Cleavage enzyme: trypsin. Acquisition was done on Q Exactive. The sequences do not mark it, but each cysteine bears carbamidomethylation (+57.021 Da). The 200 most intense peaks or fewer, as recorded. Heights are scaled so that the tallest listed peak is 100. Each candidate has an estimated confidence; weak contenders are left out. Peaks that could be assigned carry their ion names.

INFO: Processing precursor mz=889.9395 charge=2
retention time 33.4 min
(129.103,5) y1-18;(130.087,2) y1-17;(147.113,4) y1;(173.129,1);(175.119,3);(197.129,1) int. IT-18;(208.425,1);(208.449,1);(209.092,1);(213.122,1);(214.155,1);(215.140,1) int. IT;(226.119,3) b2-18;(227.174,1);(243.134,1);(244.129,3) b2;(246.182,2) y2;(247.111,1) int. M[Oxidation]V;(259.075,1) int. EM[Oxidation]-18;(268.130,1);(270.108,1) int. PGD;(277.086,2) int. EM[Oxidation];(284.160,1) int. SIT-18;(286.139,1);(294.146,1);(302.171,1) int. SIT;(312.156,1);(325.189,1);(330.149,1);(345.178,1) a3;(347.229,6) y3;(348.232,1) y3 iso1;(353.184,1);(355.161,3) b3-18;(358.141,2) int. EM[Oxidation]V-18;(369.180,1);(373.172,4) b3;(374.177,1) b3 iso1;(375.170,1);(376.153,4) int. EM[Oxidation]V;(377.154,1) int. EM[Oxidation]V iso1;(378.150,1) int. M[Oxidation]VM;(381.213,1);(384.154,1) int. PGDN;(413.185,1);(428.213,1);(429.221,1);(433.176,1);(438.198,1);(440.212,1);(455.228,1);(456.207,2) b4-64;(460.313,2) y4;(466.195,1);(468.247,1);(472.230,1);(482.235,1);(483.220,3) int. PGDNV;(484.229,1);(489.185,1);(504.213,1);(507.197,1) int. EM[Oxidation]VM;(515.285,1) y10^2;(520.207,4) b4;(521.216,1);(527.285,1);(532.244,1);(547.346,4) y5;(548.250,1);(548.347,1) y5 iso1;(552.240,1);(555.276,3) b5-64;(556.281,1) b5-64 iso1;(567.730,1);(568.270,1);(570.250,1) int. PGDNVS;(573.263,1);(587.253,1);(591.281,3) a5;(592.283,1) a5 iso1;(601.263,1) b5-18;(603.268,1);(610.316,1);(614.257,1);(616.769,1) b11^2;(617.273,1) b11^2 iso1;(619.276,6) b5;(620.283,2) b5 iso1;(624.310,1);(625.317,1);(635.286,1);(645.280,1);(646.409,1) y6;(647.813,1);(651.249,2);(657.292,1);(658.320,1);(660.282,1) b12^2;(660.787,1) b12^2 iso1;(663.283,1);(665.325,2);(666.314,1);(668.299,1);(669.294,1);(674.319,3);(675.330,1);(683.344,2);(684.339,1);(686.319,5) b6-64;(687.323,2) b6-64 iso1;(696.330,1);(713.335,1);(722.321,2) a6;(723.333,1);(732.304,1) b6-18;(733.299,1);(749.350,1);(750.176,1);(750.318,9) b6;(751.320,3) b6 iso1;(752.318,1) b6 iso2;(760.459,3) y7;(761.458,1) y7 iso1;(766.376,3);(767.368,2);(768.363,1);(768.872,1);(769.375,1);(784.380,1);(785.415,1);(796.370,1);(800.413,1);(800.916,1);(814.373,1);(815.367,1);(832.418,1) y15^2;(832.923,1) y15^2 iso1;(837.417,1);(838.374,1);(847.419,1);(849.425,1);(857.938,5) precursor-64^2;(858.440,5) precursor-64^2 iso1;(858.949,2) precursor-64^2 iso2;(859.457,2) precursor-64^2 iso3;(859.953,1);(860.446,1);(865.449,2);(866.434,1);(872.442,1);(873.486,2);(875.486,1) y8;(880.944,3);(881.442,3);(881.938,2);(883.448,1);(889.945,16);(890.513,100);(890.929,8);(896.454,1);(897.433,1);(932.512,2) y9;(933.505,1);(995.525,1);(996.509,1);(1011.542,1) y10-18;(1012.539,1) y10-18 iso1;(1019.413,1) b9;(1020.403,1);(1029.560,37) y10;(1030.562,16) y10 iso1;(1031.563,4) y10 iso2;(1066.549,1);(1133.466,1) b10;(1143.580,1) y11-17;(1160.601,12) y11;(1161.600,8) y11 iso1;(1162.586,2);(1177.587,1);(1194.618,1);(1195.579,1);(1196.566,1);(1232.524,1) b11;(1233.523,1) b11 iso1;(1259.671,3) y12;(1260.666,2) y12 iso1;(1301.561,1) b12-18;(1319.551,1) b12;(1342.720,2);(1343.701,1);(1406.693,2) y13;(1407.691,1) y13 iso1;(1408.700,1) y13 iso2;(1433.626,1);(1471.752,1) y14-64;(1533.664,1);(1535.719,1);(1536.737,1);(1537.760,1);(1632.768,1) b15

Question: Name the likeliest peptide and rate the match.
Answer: DKEM[Oxidation]VMPGDNVSITVK
Reliability: 0.99

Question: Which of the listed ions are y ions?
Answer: y1, y2, y3, y4, y5, y6, y7, y8, y9, y10, y11, y12, y13 and y15.